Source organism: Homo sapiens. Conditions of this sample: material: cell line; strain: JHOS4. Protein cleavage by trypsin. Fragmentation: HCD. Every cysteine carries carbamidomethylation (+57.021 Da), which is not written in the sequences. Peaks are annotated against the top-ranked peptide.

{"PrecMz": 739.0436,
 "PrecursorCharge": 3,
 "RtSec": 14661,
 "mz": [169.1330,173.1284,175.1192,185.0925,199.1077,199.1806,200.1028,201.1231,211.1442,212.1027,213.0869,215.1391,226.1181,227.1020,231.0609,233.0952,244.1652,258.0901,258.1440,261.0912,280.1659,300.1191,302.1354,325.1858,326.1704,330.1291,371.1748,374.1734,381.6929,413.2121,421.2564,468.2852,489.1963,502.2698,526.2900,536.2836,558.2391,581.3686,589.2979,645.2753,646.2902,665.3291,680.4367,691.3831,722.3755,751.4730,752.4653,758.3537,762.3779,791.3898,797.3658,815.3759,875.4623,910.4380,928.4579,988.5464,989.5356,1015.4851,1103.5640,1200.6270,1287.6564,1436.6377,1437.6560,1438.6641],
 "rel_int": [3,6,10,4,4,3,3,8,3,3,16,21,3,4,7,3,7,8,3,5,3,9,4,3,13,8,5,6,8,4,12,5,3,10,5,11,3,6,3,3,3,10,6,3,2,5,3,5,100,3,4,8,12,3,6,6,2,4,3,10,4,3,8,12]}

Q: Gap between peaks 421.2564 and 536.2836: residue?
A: Subtraction gives 115.0272, which matches the residue mass of aspartate (D) (115.0269).

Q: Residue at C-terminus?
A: Arginine, i.e. R.

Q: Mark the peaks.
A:
175.1192	y1+ +R
421.2564	y3+ +FV
536.2836	y4+ +D
665.3291	y5+ +E
762.3779	y6+ +P
381.6929	y6++
875.4623	y7+ +L
988.5464	y8+ +L
1103.5640	y9+ +D
1200.6270	y10+ +P
1287.6564	y11+ +S
231.0609	b2+ +N[+0.9840]D
330.1291	b3+ +V
558.2391	b5+ +LD
645.2753	b6+ +S
758.3537	b7+ +L
815.3759	b8+ +G
928.4579	b9+ +I
1015.4851	b10+ +S
797.3658	b8-H2O+
302.1354	a3+
173.1284	internal SL-CO
185.0925	internal SP
199.1077	internal PE-CO
201.1231	internal SL
211.1442	internal LP
213.0869	internal PD
227.1020	internal PE
258.1440	internal SLG
300.1191	internal SPD
326.1704	internal PDL
489.1963	internal PEDF

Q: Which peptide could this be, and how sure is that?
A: N[+0.9840]DVLDSLGISPDLLPEDFVR (confidence 99%)

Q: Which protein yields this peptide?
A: SUMO-activating enzyme subunit 1 (SAE1, Q9UBE0), residues 274 to 293.

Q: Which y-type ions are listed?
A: y1, y3, y4, y5, y6, y7, y8, y9, y10 and y11.